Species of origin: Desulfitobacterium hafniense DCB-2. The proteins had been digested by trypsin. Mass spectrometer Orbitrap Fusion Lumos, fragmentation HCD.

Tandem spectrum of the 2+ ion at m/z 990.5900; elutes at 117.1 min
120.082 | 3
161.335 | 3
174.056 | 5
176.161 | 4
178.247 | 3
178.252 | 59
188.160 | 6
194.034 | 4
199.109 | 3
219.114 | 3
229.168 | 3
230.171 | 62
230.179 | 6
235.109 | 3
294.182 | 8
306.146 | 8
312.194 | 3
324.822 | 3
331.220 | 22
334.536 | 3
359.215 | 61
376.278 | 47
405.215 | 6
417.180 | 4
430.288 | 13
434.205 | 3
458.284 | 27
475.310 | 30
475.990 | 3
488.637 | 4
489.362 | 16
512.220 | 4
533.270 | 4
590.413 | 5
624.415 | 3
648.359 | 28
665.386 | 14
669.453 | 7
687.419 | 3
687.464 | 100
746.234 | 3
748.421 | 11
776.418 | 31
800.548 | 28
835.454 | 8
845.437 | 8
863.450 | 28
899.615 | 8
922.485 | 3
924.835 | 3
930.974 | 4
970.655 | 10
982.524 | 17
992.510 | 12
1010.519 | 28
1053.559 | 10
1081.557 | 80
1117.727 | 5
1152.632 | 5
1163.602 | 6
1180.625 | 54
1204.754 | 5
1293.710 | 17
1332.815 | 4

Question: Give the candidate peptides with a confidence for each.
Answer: (tmt)-EVW(kyn)QSFAVLPTIK(tmt)
Certainty: highly likely, 90%

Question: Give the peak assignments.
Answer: 120.082 imm. F, 199.109 internal PT, 219.114 internal FA, 230.171 tag ion, 235.109 internal SF, 294.182 internal LPT-18, 306.146 internal SFA, 312.194 internal LPT, 331.220 a1, 359.215 b1, 376.278 y1, 405.215 internal SFAV, 430.288 a2, 434.205 internal QSFA, 458.284 b2, 489.362 y2, 590.413 y3, 648.359 b3, 669.453 y4-18, 687.464 y4, 748.421 a4, 776.418 b4, 800.548 y5, 835.454 a5, 845.437 b5-18, 863.450 b5, 899.615 y6, 970.655 y7, 982.524 a6, 992.510 b6-18, 1010.519 b6, 1053.559 a7, 1081.557 b7, 1117.727 y8, 1152.632 a8, 1163.602 b8-17, 1180.625 b8, 1204.754 y9, 1293.710 b9, 1332.815 y10

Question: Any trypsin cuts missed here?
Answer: No, none.

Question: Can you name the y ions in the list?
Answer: y1, y2, y3, y4, y5, y6, y7, y8, y9 and y10.

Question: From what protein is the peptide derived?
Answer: GMP synthase [glutamine-hydrolyzing] (guaA, B8FNW7), residues 428 to 440.

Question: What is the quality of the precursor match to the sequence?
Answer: The mass error is +7.9 ppm, as the calculated m/z is 990.5821.